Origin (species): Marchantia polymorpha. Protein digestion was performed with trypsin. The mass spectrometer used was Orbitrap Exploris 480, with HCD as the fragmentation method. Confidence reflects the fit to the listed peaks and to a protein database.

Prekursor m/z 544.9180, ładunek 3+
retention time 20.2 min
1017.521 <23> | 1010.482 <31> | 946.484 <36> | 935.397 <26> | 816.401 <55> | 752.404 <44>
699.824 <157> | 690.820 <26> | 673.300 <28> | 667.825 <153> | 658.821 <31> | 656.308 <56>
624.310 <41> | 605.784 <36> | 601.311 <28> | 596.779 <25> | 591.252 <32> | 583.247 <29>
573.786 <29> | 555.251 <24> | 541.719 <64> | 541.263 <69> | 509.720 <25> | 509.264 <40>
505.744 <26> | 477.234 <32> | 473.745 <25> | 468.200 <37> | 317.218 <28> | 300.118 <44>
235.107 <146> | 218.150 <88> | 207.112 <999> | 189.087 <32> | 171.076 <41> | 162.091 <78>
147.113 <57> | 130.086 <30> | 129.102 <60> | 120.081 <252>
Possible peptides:
- SFSTEAGHSQHM[Oxidation]VAK - 0.99
Formula: C68H105N21O24S
Error: -2.5 ppm
Share of listed intensity explained: 86%
Bond coverage: 11 of 14
Measured neutral mass: 1631.732 Da
Residues whose order the peaks leave open: S1-F2, S9-Q10, H11-M12
Peaks accounted for: 207.11 is a2, 120.08 is imm. F, 699.82 is y13^2+, 667.83 is y13-64^2+, 235.11 is b2, 218.15 is y2, 541.26 is y10^2+, 129.10 is y1-18, 147.11 is y1, 656.31 is y12^2+, 816.40 is y7, 752.40 is y7-64, 171.08 is int ST-18, 624.31 is y12-64^2+, 509.26 is y10-64^2+, 605.78 is y11^2+, 946.48 is y9-64, 477.23 is y8^2+, 189.09 is int ST, 1010.48 is y9, 130.09 is y1-17, 573.79 is y11-64^2+, 601.31 is y5, 317.22 is y3, 690.82 is y13-18^2+, 505.74 is y9^2+, 596.78 is y11-18^2+, 473.75 is y9-64^2+, 1017.52 is y10-64